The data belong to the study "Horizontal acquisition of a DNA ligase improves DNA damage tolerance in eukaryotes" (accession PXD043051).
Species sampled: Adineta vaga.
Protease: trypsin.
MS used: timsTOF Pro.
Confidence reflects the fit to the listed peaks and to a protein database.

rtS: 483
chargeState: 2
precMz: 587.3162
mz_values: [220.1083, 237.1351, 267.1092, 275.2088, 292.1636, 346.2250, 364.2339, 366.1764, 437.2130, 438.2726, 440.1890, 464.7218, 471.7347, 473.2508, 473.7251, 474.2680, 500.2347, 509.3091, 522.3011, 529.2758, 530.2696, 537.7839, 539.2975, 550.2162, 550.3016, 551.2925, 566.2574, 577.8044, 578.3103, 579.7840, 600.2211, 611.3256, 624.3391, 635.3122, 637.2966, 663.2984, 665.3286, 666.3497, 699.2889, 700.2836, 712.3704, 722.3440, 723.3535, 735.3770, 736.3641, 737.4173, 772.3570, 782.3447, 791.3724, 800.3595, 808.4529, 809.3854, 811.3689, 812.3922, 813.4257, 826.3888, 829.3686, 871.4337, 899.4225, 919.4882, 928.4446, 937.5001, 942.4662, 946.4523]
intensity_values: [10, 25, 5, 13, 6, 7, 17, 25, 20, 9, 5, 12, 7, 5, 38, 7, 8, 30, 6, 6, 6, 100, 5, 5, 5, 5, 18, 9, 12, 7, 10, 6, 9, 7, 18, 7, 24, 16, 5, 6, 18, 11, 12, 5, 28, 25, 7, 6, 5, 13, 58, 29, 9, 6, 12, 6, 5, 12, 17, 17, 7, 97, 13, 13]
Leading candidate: VHEALDAYKK - near certain, 99%
Elemental formula: C53H84N14O16
Monoisotopic mass: 1172.6190 Da
Error: -1.0 ppm
Bond coverage: 8 of 9
Precursor neutral mass: 1172.618 Da
Peak identities:
537.7839,y9^2
937.5001,y8
808.4529,y7
509.3091,y4
736.3641,b7
366.1764,b3
737.4173,y6
237.1351,b2
665.3286,b6
437.2130,b4
899.4225,b8
919.4882,y8-H2O
275.2088,y2
578.3103,prec-H2O^2
871.4337,a8
624.3391,y5
438.2726,y3
529.2758,y9-NH3^2
522.3011,a5
292.1636,internal YK
550.3016,b5
267.1092,internal HE